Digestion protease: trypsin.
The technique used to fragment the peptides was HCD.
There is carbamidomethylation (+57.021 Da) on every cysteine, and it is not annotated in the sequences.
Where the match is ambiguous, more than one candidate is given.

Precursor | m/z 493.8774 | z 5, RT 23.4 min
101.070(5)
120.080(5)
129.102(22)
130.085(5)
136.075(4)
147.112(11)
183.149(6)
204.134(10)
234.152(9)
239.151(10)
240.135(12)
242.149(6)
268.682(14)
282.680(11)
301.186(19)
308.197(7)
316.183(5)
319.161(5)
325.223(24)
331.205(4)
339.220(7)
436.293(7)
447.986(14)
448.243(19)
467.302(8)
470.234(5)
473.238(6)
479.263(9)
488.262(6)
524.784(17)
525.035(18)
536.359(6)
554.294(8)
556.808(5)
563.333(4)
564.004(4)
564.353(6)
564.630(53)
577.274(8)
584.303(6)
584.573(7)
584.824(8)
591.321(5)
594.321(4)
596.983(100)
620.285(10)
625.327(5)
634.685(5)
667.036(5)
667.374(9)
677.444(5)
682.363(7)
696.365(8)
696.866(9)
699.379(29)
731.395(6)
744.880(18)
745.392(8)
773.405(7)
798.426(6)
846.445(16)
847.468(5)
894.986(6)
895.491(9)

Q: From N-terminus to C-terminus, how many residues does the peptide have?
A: Residues: 22.

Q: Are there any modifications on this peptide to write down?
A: No.

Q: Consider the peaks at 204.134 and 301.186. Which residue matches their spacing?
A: A gap of 97.052 fits proline (P), residue mass 97.053.

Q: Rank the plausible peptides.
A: IQKPPLPPTTERHERSSPLPGK, confident

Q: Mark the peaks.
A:
- 101.070: imm(Q)
- 129.102: y1-H2O
- 130.085: y1-NH3
- 147.112: y1
- 204.134: y2
- 234.152: b4^2
- 242.149: b2
- 282.680: b5^2
- 301.186: y3
- 308.197: internal PPL
- 339.220: b6^2
- 436.293: internal KPPL
- 467.302: b4
- 536.359: a5
- 554.294: y10^2
- 564.353: b5
- 564.630: y15^3
- 594.321: b15^3
- 596.983: y16^3
- 634.685: y17^3
- 667.036: y18^3
- 667.374: y7-H2O
- 677.444: b6
- 696.866: y12^2
- 699.379: y19^3
- 846.445: y15^2
- 894.986: y16^2
- 895.491: y16^2 13C

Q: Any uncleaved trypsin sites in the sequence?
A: Yes: after R12 and R15 (2 in all).

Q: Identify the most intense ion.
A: It is y16^3 at m/z 596.983: the last 16 residues (PPTTERHERSSPLPGK), charge 3+.

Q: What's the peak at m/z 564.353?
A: The ion b5 gives the peak at m/z 564.353; it corresponds to the first 5 residues (IQKPP), charge 1+.

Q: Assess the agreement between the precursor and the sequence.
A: The m/z should be 493.8783 in theory, so the error is -1.8 ppm.